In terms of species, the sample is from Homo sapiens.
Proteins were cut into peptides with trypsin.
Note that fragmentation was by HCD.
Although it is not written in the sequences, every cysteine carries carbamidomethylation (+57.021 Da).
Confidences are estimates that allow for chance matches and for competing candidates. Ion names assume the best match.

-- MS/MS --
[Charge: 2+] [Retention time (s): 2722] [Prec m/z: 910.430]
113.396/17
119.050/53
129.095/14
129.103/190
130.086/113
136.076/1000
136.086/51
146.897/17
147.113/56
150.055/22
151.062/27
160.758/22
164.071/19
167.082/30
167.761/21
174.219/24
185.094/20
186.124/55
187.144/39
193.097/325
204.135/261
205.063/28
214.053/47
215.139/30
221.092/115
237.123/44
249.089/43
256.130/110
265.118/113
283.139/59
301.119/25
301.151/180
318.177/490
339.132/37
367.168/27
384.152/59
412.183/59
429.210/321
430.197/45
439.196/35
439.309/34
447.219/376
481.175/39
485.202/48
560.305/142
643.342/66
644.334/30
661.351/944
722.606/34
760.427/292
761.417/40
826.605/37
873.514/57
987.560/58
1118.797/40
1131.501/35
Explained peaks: 147.113 = y1 +K, 204.135 = y2 +G, 318.177 = y3 +N, 447.219 = y4 +E, 560.305 = y5 +L, 661.351 = y6 +T, 760.427 = y7 +V, 873.514 = y8 +L, 987.560 = y9 +N, 221.092 = b2 +GY, 384.152 = b3 +Y, 485.202 = b4 +T, 129.103 = y1-H2O, 130.086 = y1-NH3, 186.124 = y2-H2O, 301.151 = y3-NH3, 429.210 = y4-H2O, 430.197 = y4-NH3, 643.342 = y6-H2O, 644.334 = y6-NH3, 193.097 = a2, 187.144 = internal-TL-CO, 215.139 = internal-TL, 237.123 = internal-YT-CO, 249.089 = internal-TM[Oxidation], 265.118 = internal-YT, 136.076 = imm. Y
What it could be:
#1 GYYTM[Oxidation]SNNLVTLENGK	near certain, 99%
Mods: oxidation on M5
Molecular formula: C78H122N20O28S
Monoisotopic mass: 1818.8458 Da
Explained intensity: 84%
Bond coverage: 12 of 15
Protein match: CD40 ligand (CD40LG, P29965)
Residues: 144-159
Species: Homo sapiens
Order taken from the database: G1-Y2, M5-N7